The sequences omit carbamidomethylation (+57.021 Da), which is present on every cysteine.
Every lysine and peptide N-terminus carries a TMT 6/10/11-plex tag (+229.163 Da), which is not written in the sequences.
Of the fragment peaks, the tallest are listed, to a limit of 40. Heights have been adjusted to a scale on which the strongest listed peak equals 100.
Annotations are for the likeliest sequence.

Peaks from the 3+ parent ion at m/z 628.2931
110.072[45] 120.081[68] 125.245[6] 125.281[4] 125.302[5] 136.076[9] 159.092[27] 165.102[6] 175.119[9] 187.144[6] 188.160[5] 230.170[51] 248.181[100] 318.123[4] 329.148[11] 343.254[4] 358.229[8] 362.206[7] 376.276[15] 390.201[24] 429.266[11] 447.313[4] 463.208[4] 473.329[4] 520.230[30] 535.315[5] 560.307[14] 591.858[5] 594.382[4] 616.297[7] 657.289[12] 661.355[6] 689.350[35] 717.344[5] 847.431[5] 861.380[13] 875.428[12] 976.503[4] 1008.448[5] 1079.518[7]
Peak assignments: 175.119 -> y1 +R | 463.208 -> y4 +GAC | 520.230 -> y5 +G | 657.289 -> y6 +H | 329.148 -> y6^2 | 861.380 -> y8 +GF | 1008.448 -> y9 +F | 358.229 -> b1 +Q | 429.266 -> b2 +A | 560.307 -> b3 +M | 689.350 -> b4 +E | 875.428 -> b5 +W | 1079.518 -> b7 +FG | 318.123 -> y2-17 | 661.355 -> a4 | 847.431 -> a5 | 110.072 -> imm H | 120.081 -> imm F | 159.092 -> imm W | 230.170 -> intact tag
Sequences that fit:
- QAMEWFGFHGGACR, 99%
Share of listed intensity explained: 62%; Bond coverage: 11 of 13; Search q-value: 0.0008; Protein: 4-hydroxy-2-oxoglutarate aldolase, mitochondrial (hoga1, A0A8C5C0Z5); Protein's organism: Gadus morhua; Order not shown by the fragments: G11-C13

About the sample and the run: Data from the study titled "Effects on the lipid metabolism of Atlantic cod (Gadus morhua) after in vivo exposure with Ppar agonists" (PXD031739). organism=Gadus morhua. Experimental condition: material: liver. Enzyme used for proteolysis: trypsin. MS2 spectra: HCD, acquired on Q Exactive.